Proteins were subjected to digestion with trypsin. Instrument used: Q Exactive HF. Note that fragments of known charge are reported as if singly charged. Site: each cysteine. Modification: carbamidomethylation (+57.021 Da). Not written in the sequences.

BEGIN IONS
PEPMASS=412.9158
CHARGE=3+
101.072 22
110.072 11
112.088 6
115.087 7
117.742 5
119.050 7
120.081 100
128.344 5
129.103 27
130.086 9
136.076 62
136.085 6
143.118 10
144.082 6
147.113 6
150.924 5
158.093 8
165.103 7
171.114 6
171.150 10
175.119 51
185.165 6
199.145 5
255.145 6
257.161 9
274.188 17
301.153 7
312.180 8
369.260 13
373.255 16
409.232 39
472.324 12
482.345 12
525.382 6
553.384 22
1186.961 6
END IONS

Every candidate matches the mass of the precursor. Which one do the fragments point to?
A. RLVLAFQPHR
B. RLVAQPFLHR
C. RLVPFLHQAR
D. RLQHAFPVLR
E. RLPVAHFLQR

A
Totals of matched b and y ions: 6 for A, 3 for B, 2 for C, 1 for D and 1 for E.

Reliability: confident
Fragment matches: 175.119 is y1 | 312.180 is y2 | 409.232 is y3 | 369.260 is b3 | 482.345 is b4 | 553.384 is b5 | 158.093 is y1-NH3 | 101.072 is immonium Q | 110.072 is immonium H | 112.088 is immonium R-NH3 | 120.081 is immonium F